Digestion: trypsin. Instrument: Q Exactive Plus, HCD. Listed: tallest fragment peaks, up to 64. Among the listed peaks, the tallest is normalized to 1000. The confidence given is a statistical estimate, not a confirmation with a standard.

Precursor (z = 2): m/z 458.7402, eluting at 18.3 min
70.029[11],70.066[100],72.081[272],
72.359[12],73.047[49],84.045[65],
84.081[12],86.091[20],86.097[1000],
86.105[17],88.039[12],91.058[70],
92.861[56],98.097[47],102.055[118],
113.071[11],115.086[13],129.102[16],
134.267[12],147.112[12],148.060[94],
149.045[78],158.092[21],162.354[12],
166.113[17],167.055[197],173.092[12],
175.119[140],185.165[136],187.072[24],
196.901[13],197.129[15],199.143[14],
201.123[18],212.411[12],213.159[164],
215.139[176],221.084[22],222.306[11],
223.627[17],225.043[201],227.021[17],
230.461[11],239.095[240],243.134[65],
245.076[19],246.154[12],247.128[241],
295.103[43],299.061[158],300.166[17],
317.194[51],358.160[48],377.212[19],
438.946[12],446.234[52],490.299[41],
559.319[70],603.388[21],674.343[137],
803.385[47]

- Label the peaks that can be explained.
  {"y1": 175.119, "y2": 246.154, "y3": 317.194, "y4": 446.234, "y5": 559.319, "y6": 674.343, "y7": 803.385, "b2": 243.134, "b3": 358.160, "y1-17": 158.092, "y3-17": 300.166, "a2": 215.139, "imm E-18": 84.045, "imm L/I": 86.097, "imm D": 88.039, "imm E": 102.055}

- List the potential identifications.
    LEDLEAAR	fairly high, 95%
  IEDLEAAR	very low, 5%
I/L variants: identical fragment masses.

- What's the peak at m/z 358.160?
  The peak at m/z 358.160 belongs to b3, i.e. the first 3 residues (LED), charge 1+.

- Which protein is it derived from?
  Indole-3-glycerol phosphate synthase (trpC, A0A9W6GU98, Methylocystis echinoides), residues 104 to 111; it is shared, with other genes numbering 2.

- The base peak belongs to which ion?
  m/z 86.097 corresponds to imm L/I, i.e. the immonium ion of leucine or isoleucine.